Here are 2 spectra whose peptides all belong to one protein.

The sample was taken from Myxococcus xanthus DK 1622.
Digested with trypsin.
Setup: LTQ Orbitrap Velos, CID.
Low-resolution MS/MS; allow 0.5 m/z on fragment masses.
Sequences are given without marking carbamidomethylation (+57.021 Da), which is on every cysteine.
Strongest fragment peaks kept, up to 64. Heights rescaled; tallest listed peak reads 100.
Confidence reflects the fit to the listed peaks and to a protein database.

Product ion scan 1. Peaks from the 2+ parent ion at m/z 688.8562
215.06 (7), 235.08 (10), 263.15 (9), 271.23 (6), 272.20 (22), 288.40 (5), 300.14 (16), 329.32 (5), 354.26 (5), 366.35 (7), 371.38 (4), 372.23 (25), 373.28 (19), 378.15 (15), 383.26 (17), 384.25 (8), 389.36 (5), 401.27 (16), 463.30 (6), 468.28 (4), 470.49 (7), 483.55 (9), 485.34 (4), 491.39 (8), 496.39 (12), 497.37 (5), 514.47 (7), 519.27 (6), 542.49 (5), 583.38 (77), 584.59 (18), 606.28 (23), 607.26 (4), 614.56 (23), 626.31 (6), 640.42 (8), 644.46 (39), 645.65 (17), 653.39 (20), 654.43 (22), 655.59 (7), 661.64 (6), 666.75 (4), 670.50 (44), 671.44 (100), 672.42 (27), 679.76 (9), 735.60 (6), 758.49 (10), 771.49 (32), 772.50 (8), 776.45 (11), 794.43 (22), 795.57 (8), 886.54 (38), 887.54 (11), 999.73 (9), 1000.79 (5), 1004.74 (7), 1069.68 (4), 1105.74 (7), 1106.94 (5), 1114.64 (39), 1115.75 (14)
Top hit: YVDLDSTPITPR
Estimated confidence: 98%
Fragment ions:
583.38,y5
1114.64,y10
886.54,y8
771.49,y7
606.28,b5
272.20,y2
794.43,b7
373.28,y3
378.15,b3
1115.75,y10 isotope
776.45,b7-H2O
887.54,y8 isotope
235.08,a2
679.76,parent-H2O^2
999.73,y9
263.15,b2
491.39,b4
772.50,y7 isotope
795.57,b7 isotope
463.30,a4
1000.79,y9 isotope
468.28,y4-H2O
607.26,b5 isotope

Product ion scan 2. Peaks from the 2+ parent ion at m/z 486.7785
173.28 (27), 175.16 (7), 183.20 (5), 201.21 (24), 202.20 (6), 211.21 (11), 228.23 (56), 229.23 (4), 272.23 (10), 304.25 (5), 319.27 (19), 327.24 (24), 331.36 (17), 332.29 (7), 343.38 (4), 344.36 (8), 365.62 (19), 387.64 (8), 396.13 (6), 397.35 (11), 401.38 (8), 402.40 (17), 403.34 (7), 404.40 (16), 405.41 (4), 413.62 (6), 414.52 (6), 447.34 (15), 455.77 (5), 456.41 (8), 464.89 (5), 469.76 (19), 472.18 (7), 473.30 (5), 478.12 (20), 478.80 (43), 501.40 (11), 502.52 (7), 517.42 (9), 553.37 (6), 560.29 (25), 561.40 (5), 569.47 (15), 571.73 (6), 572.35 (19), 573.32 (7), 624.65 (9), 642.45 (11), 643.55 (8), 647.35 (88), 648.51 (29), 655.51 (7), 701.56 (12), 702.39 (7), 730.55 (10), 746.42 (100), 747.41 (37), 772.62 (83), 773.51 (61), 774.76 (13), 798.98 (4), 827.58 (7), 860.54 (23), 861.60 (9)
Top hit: TVAEAVAGVR
Estimated confidence: 99%
Fragment ions:
772.62,y8
173.28,a2
201.21,b2
478.12,parent-H2O^2
572.35,y6
402.40,y4
331.36,y3
701.56,y7
501.40,y5
642.45,b7
272.23,b3
401.38,b4
573.32,y6 isotope
175.16,y1
702.39,y7 isotope
553.37,b6-H2O
183.20,b2-H2O

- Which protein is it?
  TonB-dependent receptor (MXAN_0518, Q1DEY6).

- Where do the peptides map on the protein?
  TVAEAVAGVR (376-385), YVDLDSTPITPR (705-716).

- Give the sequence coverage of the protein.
  2%, that is 22 of 958 residues.